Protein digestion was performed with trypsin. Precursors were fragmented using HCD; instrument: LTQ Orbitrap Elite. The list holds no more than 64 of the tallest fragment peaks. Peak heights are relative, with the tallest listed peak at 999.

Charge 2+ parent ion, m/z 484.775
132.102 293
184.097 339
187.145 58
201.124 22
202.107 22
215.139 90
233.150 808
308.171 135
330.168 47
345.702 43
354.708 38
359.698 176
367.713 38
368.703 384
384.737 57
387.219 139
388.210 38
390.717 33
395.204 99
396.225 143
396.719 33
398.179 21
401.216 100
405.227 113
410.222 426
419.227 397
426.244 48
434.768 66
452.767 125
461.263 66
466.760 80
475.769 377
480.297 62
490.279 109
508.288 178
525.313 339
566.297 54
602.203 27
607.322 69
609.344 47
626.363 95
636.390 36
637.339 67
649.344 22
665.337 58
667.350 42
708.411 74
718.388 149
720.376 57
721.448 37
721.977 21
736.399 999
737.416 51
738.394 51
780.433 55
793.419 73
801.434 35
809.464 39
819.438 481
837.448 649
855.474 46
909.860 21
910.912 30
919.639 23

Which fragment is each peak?
y1 at 132.102 | internal SL at 201.124 | y2-H2O at 215.139 | y2 at 233.150 | b3 at 308.171 | internal K[Succinyl]T at 330.168 | b6-H2O 2+ at 359.698 | b6 2+ at 368.703 | y6-H2O 2+ at 390.717 | b4 at 395.204 | b7-H2O 2+ at 410.222 | b7 2+ at 419.227 | y3 at 461.263 | precursor-H2O 2+ at 475.769 | a5 at 480.297 | b5-H2O at 490.279 | b5 at 508.288 | internal HSLK[Succinyl] at 566.297 | b6-H2O at 718.388 | b6 at 736.399 | y6-H2O at 780.433 | b7-H2O at 819.438 | b7 at 837.448

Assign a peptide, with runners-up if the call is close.
VAHSLK[Succinyl]TL, probability 90%